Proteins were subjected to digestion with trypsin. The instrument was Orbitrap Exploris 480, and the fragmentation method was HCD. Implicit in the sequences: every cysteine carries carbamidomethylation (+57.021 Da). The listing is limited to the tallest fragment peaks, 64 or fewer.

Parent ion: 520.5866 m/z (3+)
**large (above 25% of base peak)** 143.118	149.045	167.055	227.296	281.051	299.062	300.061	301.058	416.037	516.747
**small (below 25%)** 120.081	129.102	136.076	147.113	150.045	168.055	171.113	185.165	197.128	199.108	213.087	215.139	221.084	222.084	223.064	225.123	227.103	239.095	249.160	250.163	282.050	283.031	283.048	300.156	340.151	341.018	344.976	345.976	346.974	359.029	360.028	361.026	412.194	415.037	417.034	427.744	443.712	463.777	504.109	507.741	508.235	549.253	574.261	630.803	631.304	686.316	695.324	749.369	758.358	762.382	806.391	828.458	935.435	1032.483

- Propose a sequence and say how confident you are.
  GLELDPEGSLHHQQ
Est. probability: 99%

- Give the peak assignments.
  516.747  y9^2
143.118  a2
171.113  b2
574.261  y10^2
806.391  y7
1032.483  y9
686.316  y12-H2O^2
695.324  y12^2
631.304  y11^2 isotope
412.194  y3
630.803  y11^2
300.156  b3
549.253  y4
935.435  y8
508.235  y9-NH3^2
507.741  y9-H2O^2
749.369  y6

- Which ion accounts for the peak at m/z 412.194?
  The signal at m/z 412.194 corresponds to y3, namely the last 3 residues (HQQ), charge 1+.